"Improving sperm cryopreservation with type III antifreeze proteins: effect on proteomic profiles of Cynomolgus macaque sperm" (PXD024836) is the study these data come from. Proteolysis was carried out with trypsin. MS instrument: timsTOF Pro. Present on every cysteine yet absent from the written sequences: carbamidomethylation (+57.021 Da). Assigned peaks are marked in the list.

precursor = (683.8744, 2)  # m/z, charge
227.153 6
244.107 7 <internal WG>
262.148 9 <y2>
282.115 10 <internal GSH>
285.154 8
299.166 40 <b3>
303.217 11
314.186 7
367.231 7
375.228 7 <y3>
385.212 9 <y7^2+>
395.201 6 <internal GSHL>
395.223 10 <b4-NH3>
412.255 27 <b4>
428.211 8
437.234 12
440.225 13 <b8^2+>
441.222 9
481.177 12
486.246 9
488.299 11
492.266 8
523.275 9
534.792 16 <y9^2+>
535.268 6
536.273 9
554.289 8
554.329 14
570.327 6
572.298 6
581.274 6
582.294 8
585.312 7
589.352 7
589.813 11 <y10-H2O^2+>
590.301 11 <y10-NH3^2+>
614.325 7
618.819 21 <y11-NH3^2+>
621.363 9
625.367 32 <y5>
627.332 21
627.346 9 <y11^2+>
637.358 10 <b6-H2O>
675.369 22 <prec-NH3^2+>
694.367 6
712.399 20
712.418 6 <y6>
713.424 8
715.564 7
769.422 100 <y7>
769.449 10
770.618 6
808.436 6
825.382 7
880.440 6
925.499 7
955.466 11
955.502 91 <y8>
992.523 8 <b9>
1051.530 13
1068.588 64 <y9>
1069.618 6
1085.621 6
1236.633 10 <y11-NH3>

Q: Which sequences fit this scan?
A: LGQLWGSHLLSR [almost certain]